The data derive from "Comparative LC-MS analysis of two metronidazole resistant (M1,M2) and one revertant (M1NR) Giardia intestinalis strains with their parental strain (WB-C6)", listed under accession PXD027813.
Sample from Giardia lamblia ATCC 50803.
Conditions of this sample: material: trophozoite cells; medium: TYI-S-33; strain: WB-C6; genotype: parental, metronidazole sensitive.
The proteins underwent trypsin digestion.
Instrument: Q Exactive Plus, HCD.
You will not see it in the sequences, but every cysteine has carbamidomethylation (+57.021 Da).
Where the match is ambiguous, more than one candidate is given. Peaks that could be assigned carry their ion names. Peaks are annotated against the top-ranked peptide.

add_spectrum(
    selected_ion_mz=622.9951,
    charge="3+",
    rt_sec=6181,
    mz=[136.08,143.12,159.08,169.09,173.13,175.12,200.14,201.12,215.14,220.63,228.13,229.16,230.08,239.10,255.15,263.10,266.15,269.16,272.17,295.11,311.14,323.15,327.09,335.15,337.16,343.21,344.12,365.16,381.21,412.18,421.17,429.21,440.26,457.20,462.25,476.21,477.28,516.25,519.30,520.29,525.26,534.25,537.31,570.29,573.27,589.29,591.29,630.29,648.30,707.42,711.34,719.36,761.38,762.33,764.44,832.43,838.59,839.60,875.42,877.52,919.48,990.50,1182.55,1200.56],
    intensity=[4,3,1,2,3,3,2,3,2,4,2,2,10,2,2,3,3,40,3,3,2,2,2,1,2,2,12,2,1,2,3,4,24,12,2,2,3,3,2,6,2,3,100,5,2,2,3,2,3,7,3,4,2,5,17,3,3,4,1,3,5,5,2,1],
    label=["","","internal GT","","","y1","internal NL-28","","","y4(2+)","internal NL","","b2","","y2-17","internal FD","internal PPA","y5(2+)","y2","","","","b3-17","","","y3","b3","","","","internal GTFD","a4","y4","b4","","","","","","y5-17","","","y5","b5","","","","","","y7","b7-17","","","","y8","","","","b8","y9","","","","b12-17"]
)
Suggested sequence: DNNLLGTFDLGGIPPAPR (0.99)
Mods: none; Theoretical neutral mass: 1865.9636 Da; Error: -0.0 ppm; Cleavages seen: 13 of 17; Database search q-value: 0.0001; Taxon: Giardia intestinalis; Observed mass: 1865.963 Da; Order taken from the database: D1-N2, G6-F8, G12-I13